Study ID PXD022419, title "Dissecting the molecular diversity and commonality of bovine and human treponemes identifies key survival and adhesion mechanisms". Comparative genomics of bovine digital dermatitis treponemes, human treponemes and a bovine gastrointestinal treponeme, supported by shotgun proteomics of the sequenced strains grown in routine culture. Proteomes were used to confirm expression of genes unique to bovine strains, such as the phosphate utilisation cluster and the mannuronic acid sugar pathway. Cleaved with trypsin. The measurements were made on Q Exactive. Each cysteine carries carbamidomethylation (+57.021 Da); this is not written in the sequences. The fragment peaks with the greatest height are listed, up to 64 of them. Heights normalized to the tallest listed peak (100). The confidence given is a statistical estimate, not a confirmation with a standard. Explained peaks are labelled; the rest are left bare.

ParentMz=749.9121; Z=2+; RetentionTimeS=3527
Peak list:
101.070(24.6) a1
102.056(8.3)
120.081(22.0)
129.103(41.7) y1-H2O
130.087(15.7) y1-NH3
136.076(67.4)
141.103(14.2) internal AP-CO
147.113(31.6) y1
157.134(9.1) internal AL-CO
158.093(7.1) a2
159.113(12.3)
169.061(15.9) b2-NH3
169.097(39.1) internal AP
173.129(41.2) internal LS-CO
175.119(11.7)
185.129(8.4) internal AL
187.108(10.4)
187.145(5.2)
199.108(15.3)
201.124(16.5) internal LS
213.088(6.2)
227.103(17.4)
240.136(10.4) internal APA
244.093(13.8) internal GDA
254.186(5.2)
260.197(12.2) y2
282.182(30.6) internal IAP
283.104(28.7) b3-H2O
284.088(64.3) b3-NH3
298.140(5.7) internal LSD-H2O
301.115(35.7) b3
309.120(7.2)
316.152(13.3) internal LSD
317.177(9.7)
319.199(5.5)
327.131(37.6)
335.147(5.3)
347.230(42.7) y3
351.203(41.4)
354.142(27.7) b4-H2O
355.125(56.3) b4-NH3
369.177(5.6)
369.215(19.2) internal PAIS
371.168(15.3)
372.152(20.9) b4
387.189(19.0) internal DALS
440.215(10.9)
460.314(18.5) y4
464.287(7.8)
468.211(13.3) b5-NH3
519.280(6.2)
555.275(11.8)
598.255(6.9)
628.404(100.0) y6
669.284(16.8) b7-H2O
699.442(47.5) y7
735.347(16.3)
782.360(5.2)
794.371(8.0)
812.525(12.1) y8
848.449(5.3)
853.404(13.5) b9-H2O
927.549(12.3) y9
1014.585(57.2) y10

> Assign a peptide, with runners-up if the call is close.
QGDALSDIAPAISIK (prob. 99%)

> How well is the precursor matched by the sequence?
The computed m/z is 749.9092; the error is therefore +3.8 ppm.

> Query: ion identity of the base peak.
The identity of the m/z 628.404 peak is y6: the last 6 residues (PAISIK), charge 1+.

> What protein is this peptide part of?
Uncharacterized protein (HMPREF9195_02002, A0AA87NQA1, Treponema medium), residues 160 to 174.

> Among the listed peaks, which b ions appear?
b3 and b4.